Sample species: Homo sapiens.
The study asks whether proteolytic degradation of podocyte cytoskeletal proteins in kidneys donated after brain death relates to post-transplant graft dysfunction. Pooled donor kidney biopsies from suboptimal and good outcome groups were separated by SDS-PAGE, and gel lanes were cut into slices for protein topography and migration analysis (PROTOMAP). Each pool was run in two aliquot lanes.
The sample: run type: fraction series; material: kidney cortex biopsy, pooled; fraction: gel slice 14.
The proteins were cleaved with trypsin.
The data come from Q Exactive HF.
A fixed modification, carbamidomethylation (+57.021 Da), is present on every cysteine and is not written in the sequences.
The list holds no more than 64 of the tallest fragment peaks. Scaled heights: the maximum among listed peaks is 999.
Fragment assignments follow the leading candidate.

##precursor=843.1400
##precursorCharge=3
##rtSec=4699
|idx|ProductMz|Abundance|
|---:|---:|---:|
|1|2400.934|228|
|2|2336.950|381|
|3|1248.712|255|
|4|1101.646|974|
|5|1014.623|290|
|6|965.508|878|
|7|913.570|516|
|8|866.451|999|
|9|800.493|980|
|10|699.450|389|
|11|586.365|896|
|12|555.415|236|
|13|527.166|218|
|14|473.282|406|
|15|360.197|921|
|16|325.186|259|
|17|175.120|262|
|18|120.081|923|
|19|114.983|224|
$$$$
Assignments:
| m/z | ion |
|---|---|
| 175.120 | y(1) +R |
| 360.197 | y(3) +GQ |
| 473.282 | y(4) +L |
| 586.365 | y(5) +L |
| 699.450 | y(6) +L |
| 800.493 | y(7) +T |
| 913.570 | y(8) +L |
| 1014.623 | y(9) +T |
| 1101.646 | y(10) +S |
| 1248.712 | y(11) +F |
| 866.451 | b(8) |
| 965.508 | b(9) +V |
| 120.081 | imm(F) |
Candidate: GLHLNM[Oxidation]ALVLSNFSTLTLLLGQR - high, 99%
Calculated monoisotopic mass: 2526.3992 Da
Precursor mass error: -0.4 ppm
Share of listed intensity explained: 85%
Bond coverage: 12 of 22
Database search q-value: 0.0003
Protein: Epoxide hydrolase 1 (EPHX1, P07099)
Measured neutral mass: 2526.398 Da
Order not shown by the fragments: G1-L8, L10-N12, G21-Q22